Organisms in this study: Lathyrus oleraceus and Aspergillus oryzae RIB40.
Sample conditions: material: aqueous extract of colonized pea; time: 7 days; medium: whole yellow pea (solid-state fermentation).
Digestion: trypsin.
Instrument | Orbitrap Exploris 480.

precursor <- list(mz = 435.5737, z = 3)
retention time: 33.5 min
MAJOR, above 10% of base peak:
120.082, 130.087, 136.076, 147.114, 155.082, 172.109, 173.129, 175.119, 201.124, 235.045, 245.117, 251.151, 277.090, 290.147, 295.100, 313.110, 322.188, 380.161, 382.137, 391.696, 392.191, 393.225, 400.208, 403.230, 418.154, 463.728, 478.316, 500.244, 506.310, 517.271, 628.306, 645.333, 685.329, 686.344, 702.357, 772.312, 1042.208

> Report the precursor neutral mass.
1303.699 Da, where the mass equals 3 times (m/z − 1.00728).

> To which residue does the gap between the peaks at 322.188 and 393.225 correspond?
For a gap of 71.037, the match is alanine (A), with residue mass 71.037.

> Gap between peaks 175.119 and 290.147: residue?
Delta = 115.028; match: aspartate (D) (residue mass 115.027).

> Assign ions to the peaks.
175.119 (y1), 290.147 (y2), 403.230 (y3), 517.271 (y4), 645.333 (y5), 702.357 (y6), 400.208 (y7++), 251.151 (b2), 322.188 (b3), 393.225 (b4), 506.310 (b5), 500.244 (y4-NH3), 628.306 (y5-NH3), 685.329 (y6-NH3), 391.696 (y7-NH3++), 478.316 (a5), 155.082 (internal PG)

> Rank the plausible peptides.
{"IHAAIPGQNLDR": "very strong, 99%"}

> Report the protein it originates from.
beta-N-acetylhexosaminidase (AO090023000131, Q2UIA6, Aspergillus oryzae), residues 319 to 330.

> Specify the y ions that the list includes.
y1, y2, y3, y4, y5, y6 and y7.

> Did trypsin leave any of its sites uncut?
None were missed.